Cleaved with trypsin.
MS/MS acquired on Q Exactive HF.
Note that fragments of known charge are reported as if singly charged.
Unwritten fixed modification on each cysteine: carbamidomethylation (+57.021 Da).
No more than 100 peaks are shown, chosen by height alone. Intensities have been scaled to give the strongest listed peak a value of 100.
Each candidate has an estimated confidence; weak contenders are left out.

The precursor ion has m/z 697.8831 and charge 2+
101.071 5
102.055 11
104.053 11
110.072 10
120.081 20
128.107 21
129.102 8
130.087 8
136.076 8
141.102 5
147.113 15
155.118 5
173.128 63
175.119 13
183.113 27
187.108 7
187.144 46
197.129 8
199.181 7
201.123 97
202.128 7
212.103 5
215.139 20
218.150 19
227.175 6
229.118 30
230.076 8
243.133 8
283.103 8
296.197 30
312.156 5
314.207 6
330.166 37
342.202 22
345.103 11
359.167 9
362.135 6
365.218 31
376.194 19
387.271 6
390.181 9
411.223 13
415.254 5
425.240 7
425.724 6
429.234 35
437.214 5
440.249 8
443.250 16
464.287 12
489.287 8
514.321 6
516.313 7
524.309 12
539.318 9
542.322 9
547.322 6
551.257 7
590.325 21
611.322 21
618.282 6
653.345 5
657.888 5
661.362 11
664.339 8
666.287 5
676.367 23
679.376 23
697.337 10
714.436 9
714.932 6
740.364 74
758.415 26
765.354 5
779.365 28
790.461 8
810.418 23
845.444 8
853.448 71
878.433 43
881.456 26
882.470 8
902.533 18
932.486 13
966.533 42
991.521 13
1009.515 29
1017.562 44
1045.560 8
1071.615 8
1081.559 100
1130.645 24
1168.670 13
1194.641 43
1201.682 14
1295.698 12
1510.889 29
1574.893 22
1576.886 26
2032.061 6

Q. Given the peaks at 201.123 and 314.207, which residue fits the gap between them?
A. The gap is 113.084, which matches leucine or isoleucine (L/I), residue mass 113.084.

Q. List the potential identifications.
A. VTIDLIEM(+15.99)VFAK
Confidence in the match: high

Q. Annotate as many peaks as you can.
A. 102.055 E immonium, 104.053 M immonium, 120.081 F immonium, 129.102 y1-H2O, 130.087 y1-NH3, 147.113 y1, 173.128 a2, 183.113 b2-H2O, 187.144 internal TI-CO, 197.129 internal TI-H2O, 199.181 internal LI-CO, 201.123 b2, 202.128 b2 13C, 215.139 internal TI, 218.150 y2, 227.175 internal LI, 229.118 internal ID, 243.133 internal IE, 296.197 b3-H2O, 312.156 internal TID-H2O, 314.207 b3, 330.166 internal TID, 342.202 internal IDL, 365.218 y3, 411.223 b4-H2O, 429.234 b4, 443.250 internal TIDL, 464.287 y4, 514.321 a5, 524.309 b5-H2O, 542.322 b5, 547.322 y5-CH4SO, 611.322 y5, 676.367 y6-CH4SO, 740.364 y6, 853.448 y7, 902.533 y8-CH4SO, 966.533 y8, 1017.562 y9-CH4SO, 1081.559 y9, 1130.645 y10-CH4SO, 1194.641 y10, 1295.698 y11

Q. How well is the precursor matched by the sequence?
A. Theoretical m/z = 697.8836, thus error = -0.7 ppm.